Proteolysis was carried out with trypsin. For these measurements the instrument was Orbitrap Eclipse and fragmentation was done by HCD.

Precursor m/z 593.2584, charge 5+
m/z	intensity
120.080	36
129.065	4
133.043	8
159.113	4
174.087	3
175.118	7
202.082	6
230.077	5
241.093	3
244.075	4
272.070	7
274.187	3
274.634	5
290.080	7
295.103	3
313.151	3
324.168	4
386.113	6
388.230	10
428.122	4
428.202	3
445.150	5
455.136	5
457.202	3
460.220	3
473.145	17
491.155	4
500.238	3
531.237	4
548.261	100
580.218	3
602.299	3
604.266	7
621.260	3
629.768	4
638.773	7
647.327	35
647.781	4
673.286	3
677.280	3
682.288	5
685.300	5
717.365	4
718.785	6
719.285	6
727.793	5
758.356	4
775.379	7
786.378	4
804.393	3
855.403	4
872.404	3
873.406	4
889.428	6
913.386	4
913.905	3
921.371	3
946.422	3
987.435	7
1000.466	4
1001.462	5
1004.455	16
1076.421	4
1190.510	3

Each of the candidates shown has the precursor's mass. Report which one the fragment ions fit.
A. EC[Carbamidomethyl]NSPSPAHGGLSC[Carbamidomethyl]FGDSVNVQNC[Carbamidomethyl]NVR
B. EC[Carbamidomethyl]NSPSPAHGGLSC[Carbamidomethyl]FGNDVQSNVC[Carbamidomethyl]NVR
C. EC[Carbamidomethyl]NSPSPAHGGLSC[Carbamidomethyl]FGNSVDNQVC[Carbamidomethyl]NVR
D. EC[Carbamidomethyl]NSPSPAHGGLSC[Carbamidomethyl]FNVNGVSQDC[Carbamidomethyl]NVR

The peptide is EC[Carbamidomethyl]NSPSPAHGGLSC[Carbamidomethyl]FGNSVDNQVC[Carbamidomethyl]NVR (C). Matched b and y ion counts: 11 for A, 12 for B, 14 for C and 10 for D.

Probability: 0.99
Identified fragments: 175.12 is y1+; 274.19 is y2+; 388.23 is y3+; 548.26 is y4+; 274.63 is y4++; 647.33 is y5+; 324.17 is y5++; 889.43 is y7+; 1004.46 is y8+; 290.08 is b2+; 491.16 is b4+; 604.27 is b12++; 647.78 is b13++; 727.79 is b14++; 531.24 is y4-NH3+; 758.36 is y6-NH3+; 872.40 is y7-NH3+; 987.44 is y8-NH3+; 272.07 is b2-H2O+; 386.11 is b3-H2O+; 473.15 is b4-H2O+; 1076.42 is b11-H2O+; 638.77 is b13-H2O++; 718.79 is b14-H2O++; 719.29 is b14-NH3++; 921.37 is b18-H2O++; 174.09 is NS-CO internal; 202.08 is NS internal; 230.08 is DN internal; 457.20 is VDNQ internal; 120.08 is imm F; 133.04 is imm C(cam)